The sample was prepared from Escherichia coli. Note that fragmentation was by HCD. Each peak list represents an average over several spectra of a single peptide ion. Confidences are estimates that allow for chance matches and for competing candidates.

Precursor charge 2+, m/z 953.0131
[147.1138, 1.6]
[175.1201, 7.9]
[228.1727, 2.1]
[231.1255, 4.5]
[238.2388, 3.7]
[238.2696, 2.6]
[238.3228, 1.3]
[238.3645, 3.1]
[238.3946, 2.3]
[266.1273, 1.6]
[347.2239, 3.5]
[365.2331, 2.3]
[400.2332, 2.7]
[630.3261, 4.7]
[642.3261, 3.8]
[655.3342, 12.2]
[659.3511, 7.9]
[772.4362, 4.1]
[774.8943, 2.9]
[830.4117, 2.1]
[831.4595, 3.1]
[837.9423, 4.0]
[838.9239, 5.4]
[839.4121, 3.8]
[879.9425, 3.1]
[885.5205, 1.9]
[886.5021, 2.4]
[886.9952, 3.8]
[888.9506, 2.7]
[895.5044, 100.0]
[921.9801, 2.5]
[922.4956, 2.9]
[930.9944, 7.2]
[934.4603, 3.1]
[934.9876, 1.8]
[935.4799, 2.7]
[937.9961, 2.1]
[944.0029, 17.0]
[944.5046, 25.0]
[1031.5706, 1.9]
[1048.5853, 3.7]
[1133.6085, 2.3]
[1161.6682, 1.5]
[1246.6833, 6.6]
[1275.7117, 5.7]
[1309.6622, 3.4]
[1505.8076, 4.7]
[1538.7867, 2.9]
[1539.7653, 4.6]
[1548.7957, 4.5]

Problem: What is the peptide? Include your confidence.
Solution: DKRTENLYILPASQTR - 99%

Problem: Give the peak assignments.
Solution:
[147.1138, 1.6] n/a
[175.1201, 7.9] y1
[228.1727, 2.1] n/a
[231.1255, 4.5] n/a
[238.2388, 3.7] n/a
[238.2696, 2.6] n/a
[238.3228, 1.3] n/a
[238.3645, 3.1] n/a
[238.3946, 2.3] n/a
[266.1273, 1.6] n/a
[347.2239, 3.5] n/a
[365.2331, 2.3] n/a
[400.2332, 2.7] b3
[630.3261, 4.7] b5
[642.3261, 3.8] y6-NH3
[655.3342, 12.2] n/a
[659.3511, 7.9] y6
[772.4362, 4.1] y7
[774.8943, 2.9] n/a
[830.4117, 2.1] n/a
[831.4595, 3.1] y14²⁺
[837.9423, 4.0] n/a
[838.9239, 5.4] n/a
[839.4121, 3.8] n/a
[879.9425, 3.1] n/a
[885.5205, 1.9] y8
[886.5021, 2.4] y15-H2O²⁺
[886.9952, 3.8] y15-NH3²⁺
[888.9506, 2.7] n/a
[895.5044, 100.0] y15²⁺
[921.9801, 2.5] n/a
[922.4956, 2.9] n/a
[930.9944, 7.2] n/a
[934.4603, 3.1] n/a
[934.9876, 1.8] n/a
[935.4799, 2.7] n/a
[937.9961, 2.1] n/a
[944.0029, 17.0] n/a
[944.5046, 25.0] precursor-NH3²⁺
[1031.5706, 1.9] n/a
[1048.5853, 3.7] y9
[1133.6085, 2.3] b9
[1161.6682, 1.5] y10
[1246.6833, 6.6] b10
[1275.7117, 5.7] y11
[1309.6622, 3.4] n/a
[1505.8076, 4.7] y13
[1538.7867, 2.9] n/a
[1539.7653, 4.6] n/a
[1548.7957, 4.5] n/a

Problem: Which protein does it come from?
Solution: Septum site-determining protein MinD (minD, P0AEZ3), residues 77 to 92.